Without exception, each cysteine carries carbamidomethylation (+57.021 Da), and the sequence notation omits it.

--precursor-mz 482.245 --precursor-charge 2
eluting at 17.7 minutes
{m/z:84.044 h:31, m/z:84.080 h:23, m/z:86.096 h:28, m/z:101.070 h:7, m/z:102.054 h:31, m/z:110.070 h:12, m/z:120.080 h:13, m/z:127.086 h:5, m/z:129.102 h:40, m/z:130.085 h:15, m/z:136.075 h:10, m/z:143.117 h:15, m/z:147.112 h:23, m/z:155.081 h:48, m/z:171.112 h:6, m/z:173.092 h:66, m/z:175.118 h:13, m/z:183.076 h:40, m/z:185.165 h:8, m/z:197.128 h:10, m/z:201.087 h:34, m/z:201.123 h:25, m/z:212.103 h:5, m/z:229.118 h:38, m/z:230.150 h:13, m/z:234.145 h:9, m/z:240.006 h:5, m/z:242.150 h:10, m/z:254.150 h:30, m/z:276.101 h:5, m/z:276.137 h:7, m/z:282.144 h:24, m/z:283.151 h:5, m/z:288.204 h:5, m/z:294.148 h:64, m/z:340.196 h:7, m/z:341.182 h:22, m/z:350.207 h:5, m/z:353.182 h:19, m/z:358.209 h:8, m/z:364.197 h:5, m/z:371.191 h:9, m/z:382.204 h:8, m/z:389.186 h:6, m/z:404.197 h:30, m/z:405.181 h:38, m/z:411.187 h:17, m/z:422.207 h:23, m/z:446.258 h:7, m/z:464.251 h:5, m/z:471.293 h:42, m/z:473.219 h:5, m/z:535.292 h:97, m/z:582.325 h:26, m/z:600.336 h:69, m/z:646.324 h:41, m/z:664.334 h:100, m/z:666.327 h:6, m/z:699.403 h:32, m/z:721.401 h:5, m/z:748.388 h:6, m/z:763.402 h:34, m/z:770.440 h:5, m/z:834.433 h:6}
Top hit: EAVELQM(+15.99)K
Est. probability: 99%
Calculated mass: 962.4743 Da
Bond coverage: 7 of 7
Protein: Proteasome subunit alpha type-3 (KIW84_011480, A0A9D5BF16)
Taxon: Pisum sativum
Neutral mass: 962.475 Da
Order not fixed by the main ion series: none
Labelled peaks: {"147.112": "y1", "294.148": "y2", "422.207": "y3", "535.292": "y4", "664.334": "y5", "763.402": "y6", "382.204": "y6(2+)", "834.433": "y7", "201.087": "b2", "129.102": "y1-H2O", "130.085": "y1-NH3", "230.150": "y2-CH4SO", "276.137": "y2-H2O", "358.209": "y3-CH4SO", "404.197": "y3-H2O", "405.181": "y3-NH3", "471.293": "y4-CH4SO", "600.336": "y5-CH4SO", "646.324": "y5-H2O", "699.403": "y6-CH4SO", "350.207": "y6-CH4SO(2+)", "770.440": "y7-CH4SO", "183.076": "b2-H2O", "282.144": "b3-H2O", "411.187": "b4-H2O", "102.054": "a1", "173.092": "a2", "143.117": "int AV-CO", "171.112": "int AV", "201.123": "int VE-CO", "229.118": "int VE", "242.150": "int LQ", "276.101": "int QM(+15.99)", "353.182": "int ELQ-H2O", "371.191": "int ELQ", "389.186": "int LQM(+15.99)", "84.044": "Imm-E-H2O", "84.080": "Imm-K-NH3", "86.096": "Imm-L/I", "101.070": "Imm-Q"}

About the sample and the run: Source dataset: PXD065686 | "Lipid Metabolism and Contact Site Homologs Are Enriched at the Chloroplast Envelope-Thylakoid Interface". Organism: Lathyrus oleraceus. Sample conditions: material: chloroplast membrane fraction; extract: sucrose gradient membrane fraction, in-gel tryptic digest. The proteins had been digested by trypsin. Source instrument: Orbitrap Eclipse.